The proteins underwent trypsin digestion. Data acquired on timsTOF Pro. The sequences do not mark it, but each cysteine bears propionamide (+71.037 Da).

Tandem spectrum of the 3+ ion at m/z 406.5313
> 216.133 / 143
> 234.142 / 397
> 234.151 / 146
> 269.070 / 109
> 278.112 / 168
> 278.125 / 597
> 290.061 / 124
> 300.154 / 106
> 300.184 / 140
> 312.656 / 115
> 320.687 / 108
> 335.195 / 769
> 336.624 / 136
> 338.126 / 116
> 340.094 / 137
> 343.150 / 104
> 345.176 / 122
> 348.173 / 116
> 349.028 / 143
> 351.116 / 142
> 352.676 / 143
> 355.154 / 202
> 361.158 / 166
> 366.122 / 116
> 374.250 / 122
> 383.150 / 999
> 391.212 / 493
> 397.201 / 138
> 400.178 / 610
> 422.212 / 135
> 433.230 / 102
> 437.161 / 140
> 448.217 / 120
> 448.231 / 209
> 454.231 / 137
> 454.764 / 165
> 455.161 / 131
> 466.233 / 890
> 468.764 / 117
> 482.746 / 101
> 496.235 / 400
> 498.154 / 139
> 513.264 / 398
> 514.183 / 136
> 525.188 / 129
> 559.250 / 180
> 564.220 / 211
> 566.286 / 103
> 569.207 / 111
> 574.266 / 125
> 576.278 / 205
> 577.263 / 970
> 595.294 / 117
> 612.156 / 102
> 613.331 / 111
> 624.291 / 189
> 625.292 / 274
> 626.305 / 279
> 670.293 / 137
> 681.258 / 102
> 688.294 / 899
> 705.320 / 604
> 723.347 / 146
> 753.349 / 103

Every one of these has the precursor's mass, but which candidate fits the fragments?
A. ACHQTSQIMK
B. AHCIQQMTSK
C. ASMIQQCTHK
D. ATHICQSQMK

Choose B, AHCIQQMTSK. Ion matches (b and y): 1 for A, 6 for B, 0 for C and 0 for D.

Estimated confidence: high, 99%
Assigned peaks: 216.133 = y2-H2O; 234.142 = y2; 335.195 = y3; 352.676 = y6-H2O++; 355.154 = a3; 383.150 = b3; 448.217 = y4-H2O; 466.233 = y4; 496.235 = b4; 576.278 = y5-H2O; 577.263 = y5-NH3; 624.291 = b5; 705.320 = y6-NH3